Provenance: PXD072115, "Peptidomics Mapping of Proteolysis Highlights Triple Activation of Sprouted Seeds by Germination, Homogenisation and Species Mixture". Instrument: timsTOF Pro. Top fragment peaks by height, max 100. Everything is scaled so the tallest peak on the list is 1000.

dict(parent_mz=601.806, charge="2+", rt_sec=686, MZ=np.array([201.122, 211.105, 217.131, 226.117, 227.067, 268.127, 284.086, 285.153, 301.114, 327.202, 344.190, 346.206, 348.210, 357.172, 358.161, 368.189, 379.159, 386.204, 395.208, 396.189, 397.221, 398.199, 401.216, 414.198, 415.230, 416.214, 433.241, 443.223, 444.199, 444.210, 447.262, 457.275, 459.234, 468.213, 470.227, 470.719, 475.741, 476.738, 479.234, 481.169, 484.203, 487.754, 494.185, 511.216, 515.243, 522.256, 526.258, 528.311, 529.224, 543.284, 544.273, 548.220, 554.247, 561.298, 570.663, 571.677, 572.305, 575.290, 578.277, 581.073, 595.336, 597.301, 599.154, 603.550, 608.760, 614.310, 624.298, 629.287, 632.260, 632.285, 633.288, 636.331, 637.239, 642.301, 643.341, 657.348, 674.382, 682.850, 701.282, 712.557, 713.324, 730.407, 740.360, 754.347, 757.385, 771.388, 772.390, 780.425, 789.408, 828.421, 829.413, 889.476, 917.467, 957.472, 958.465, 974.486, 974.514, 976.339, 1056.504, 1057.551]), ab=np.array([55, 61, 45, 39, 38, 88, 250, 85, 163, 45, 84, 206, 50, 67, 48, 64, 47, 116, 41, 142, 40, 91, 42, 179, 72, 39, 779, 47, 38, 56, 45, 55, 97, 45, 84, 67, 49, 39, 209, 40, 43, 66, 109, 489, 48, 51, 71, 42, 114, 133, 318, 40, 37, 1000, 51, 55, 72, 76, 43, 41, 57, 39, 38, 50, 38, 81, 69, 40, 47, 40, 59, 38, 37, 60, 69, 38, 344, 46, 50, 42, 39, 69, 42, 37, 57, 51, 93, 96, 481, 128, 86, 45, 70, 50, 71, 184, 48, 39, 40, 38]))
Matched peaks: 346.206: y3 | 433.241: y4 | 561.298: y5 | 674.382: y6 | 789.408: y7 | 395.208: y7++ | 917.467: y8 | 459.234: y8++ | 974.486: y9 | 414.198: b4 | 529.224: b5 | 642.301: b6 | 415.230: y4-H2O | 416.214: y4-NH3 | 543.284: y5-H2O | 544.273: y5-NH3 | 386.204: y7-H2O++ | 479.234: y9-NH3++ | 211.105: b2-H2O | 268.127: b3-H2O | 396.189: b4-H2O | 511.216: b5-H2O | 624.298: b6-H2O | 201.122: a2 | 614.310: a6 | 285.153: int(VGQ) | 301.114: int(GQD) | 344.190: int(QSK) | 444.210: int(DIQS) | 457.275: int(IQSK)
Peptide: EVGQDIQSKAQ
Estimated confidence: 99%
Modifications: none | Chemical formula: C49H83N15O20 | Monoisotopic mass: 1201.5939 Da | Bonds covered: 7 of 10 | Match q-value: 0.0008 | Taxon: Cicer arietinum | Peptide ends: one end was not made by the enzyme